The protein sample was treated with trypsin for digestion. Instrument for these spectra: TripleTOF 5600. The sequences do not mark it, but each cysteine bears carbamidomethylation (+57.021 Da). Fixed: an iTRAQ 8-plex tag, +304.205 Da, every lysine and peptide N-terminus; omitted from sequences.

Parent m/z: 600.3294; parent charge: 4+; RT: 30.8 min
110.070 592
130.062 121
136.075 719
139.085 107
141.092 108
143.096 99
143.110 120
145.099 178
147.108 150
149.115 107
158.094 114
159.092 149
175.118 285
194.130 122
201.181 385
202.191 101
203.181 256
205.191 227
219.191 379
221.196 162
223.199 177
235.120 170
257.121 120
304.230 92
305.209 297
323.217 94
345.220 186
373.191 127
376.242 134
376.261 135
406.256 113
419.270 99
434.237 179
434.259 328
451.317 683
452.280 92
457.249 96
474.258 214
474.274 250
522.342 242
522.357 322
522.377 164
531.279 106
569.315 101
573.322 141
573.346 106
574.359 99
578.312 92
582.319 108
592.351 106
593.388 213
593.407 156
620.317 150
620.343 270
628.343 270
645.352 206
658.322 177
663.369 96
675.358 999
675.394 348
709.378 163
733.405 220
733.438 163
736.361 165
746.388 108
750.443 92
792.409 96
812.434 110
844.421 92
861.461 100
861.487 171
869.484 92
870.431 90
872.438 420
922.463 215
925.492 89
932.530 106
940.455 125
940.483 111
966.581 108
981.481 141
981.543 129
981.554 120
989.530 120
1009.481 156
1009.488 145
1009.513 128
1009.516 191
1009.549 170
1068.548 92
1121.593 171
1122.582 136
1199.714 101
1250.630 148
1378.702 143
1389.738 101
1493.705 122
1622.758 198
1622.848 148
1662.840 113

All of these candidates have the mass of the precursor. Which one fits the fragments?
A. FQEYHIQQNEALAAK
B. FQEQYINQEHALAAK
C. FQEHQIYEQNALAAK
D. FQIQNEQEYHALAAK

A. Matched b and y ions by option: 10 for A, 5 for B, 6 for C and 4 for D.

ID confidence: 99%
Peak labels:
110.070: H immonium
136.075: Y immonium
305.209: cleaved tag
451.317: y1+
452.280: b1+
522.357: y2+
593.388: y3+
709.378: b3+
872.438: b4+
1009.513: b5+
1122.582: b6+
1250.630: b7+
1378.702: b8+